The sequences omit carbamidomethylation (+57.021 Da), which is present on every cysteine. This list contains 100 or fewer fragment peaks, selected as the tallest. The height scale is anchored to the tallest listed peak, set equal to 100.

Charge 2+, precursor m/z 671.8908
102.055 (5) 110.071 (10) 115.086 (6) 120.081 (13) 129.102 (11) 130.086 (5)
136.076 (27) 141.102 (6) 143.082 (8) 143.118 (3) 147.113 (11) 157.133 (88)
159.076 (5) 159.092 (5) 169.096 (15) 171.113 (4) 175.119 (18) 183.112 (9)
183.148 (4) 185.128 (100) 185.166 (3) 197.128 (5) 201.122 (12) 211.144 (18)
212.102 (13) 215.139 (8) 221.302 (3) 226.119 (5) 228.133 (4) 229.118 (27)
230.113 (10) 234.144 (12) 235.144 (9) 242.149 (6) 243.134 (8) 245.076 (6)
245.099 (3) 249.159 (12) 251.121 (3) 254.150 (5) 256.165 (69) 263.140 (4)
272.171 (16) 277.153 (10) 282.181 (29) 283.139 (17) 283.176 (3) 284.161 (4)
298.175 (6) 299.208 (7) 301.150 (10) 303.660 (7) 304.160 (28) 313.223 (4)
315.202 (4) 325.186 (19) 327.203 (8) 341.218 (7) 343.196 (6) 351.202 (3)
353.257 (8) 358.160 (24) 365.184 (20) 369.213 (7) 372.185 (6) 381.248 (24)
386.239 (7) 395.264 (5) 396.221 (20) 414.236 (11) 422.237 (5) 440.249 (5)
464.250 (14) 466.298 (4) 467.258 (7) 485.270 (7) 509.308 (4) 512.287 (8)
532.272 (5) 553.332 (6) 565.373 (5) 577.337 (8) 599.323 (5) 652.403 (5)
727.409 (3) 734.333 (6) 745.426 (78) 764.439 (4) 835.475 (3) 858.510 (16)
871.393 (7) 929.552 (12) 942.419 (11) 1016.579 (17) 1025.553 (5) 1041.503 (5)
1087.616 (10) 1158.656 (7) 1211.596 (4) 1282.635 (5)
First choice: ALAASALPALVMSK
Assignment confidence: firm
Monoisotopic mass: 1341.7690 Da
Precursor error: -1.5 ppm
Matched intensity: 60%
Bonds covered: 11 of 13
Protein: Large ribosomal subunit protein uL4 (RPL4, P36578)
Protein positions: 127-140
Species: Homo sapiens
Matched peaks:
y1: 147.113
y2: 234.144
y3: 365.184
y4: 464.250
y5: 577.337
y7: 745.426
y8: 858.510
y9: 929.552
y10: 1016.579
y11: 1087.616
y12: 1158.656
b2: 185.128
b3: 256.165
b4: 327.203
b5: 414.236
b6: 485.270
y1-H2O: 129.102
y1-NH3: 130.086
y7-H2O: 727.409
b5-H2O: 396.221
b6-H2O: 467.258
a2: 157.133
a4: 299.208
a5: 386.239
int(AA-CO): 115.086
int(PA-CO): 141.102
int(AA): 143.082
int(AS): 159.076
int(PA): 169.096
int(LP-CO): 183.148
int(LP): 211.144
int(AAS-H2O): 212.102
int(AAS): 230.113
int(ALP): 282.181
int(AASA): 301.150
int(LAAS): 343.196
int(SALP): 369.213
int(PALV): 381.248
int(LPAL): 395.264
int(PALVM): 512.287
int(PALVMS): 599.323

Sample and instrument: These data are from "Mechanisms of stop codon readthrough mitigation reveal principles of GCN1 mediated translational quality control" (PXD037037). Species in the dataset: Caenorhabditis elegans and Homo sapiens. The protease used was trypsin. Fragmentation by HCD; spectra measured on Q Exactive HF.